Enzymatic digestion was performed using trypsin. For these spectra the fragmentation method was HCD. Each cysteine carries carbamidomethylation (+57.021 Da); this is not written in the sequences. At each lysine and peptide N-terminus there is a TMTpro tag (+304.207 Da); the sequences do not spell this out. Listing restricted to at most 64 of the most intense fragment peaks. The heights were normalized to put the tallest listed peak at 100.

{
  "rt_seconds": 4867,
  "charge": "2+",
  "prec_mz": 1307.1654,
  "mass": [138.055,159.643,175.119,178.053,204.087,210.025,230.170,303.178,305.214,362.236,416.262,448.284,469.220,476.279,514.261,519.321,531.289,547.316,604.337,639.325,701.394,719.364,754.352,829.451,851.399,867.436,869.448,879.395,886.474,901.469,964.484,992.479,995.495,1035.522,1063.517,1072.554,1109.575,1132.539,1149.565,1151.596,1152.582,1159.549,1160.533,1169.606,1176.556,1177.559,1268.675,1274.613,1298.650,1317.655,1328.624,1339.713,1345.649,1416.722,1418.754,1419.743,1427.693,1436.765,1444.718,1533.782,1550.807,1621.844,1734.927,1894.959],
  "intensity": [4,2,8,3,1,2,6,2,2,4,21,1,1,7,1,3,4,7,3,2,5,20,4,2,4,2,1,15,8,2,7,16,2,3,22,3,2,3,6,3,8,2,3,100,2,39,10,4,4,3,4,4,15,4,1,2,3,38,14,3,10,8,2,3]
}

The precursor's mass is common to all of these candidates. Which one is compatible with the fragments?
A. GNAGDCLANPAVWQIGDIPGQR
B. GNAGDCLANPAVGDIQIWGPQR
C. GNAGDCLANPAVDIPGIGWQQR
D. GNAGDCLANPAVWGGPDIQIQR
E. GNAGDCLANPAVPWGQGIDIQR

E fits best. Tally of matched b and y ions: 22 for A, 22 for B, 22 for C, 23 for D and 28 for E.

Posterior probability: 99%
Ion assignments:
1169.606  y10
1177.559  b9
1436.765  y13
1063.517  b8
416.262  y3
719.364  b5
992.479  b7
1345.649  b11
879.395  b6
1444.718  b12
1268.675  y11
1550.807  y14
1152.582  y10-17
1621.844  y15
886.474  y8
175.119  y1
476.279  b2
964.484  a7
547.316  b3
1149.565  a9
701.394  y6
851.399  a6
1328.624  b11-17
1339.713  y12
1298.650  parent-17^2
1416.722  a12
362.236  b1
531.289  y4
1274.613  b10
1160.533  b9-17
1072.554  y9
1317.655  a11
604.337  b4
1151.596  y10-18
519.321  a3
1894.959  y17
1427.693  b12-17
1035.522  a8
1533.782  y14-17
303.178  y2
305.214  intact tag
639.325  PWGQGI internal
1419.743  y13-17
829.451  y7
1734.927  y16
1159.549  b9-18
448.284  a2
514.261  y4-17
869.448  y8-17
469.220  PWGQ internal
1418.754  y13-18